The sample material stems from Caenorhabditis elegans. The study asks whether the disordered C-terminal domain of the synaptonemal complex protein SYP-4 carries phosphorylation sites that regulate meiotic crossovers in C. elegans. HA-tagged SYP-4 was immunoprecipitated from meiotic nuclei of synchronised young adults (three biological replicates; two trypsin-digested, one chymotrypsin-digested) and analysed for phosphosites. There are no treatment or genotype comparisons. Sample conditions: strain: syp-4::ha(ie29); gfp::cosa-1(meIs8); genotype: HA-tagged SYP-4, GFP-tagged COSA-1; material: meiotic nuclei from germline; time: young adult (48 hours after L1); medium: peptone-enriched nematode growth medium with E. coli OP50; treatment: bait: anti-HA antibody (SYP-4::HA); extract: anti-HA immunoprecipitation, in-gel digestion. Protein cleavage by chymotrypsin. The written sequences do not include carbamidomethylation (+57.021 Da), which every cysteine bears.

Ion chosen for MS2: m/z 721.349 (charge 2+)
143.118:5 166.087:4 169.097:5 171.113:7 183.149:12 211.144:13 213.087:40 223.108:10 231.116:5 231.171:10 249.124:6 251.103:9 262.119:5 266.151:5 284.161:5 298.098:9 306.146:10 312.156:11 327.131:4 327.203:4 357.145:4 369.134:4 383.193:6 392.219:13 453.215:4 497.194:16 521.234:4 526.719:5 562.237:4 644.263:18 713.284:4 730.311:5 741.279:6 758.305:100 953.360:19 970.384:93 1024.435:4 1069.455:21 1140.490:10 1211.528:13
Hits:
- HCAQFNPDVAAVL - firm, 99%
Mods: only the fixed ones
Matched intensity: 78%
Bond coverage: 9 of 12
From protein: WD_REPEATS_REGION domain-containing protein (pwp-1, Q9NAQ2)
Precursor neutral mass: 1440.683 Da
Annotated peaks: 143.118 [internal VA-CO] | 171.113 [internal VA] | 213.087 [internal PD] | 231.171 [y2] | 262.119 [internal FN] | 298.098 [b2] | 312.156 [internal PDV] | 327.131 [internal NPD] | 369.134 [b3] | 383.193 [internal PDVA] | 497.194 [b4] | 526.719 [b9-NH3^2+] | 562.237 [b10-NH3^2+] | 644.263 [b5] | 730.311 [a6] | 741.279 [b6-NH3] | 758.305 [b6] | 953.360 [b8-NH3] | 970.384 [b8] | 1069.455 [b9] | 1140.490 [b10] | 1211.528 [b11]